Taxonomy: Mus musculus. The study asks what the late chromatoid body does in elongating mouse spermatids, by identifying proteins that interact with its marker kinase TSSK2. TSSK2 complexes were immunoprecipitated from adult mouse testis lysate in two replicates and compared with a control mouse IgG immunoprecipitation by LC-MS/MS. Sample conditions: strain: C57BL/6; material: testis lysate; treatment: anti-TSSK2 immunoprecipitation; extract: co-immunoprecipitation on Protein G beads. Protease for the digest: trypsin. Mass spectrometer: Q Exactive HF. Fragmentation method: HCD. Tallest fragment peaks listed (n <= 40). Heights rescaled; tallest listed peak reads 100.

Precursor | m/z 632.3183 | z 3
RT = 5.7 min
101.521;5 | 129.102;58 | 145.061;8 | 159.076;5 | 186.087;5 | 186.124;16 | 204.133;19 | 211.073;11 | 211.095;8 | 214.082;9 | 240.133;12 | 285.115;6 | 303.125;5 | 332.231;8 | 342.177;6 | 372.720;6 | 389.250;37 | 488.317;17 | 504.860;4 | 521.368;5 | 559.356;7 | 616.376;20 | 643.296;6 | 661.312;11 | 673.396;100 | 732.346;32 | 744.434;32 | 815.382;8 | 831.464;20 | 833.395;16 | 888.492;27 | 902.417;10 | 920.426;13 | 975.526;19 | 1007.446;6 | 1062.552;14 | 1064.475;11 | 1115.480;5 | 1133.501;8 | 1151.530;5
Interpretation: KEGTGSTATSSGSAGGAVGKGK
How sure: 99%
Could also be: none found
Modifications: none
Chemical formula: C75H131N25O32
Monoisotopic mass: 1893.9392 Da
Matched intensity: 90%
Bond coverage: 14 of 21
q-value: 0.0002
Observed mass: 1893.933 Da
Order taken from the database: K1-T7, G21-K22
Fragment ions: y1-H2O (129.102), internal-GS (145.061), internal-GT (159.076), internal-AGG (186.087), y2-H2O (186.124), y2 (204.133), b2-H2O (240.133), y3 (332.231), y9 2+ (372.720), y4 (389.250), y5 (488.317), y6 (559.356), y7 (616.376), b7-H2O (643.296), b7 (661.312), y8 (673.396), b8 (732.346), y9 (744.434), b9-H2O (815.382), y10 (831.464), b9 (833.395), y11 (888.492), b10-H2O (902.417), b10 (920.426), y12 (975.526), b11 (1007.446), y13 (1062.552), b12 (1064.475), b13-H2O (1133.501), b13 (1151.530)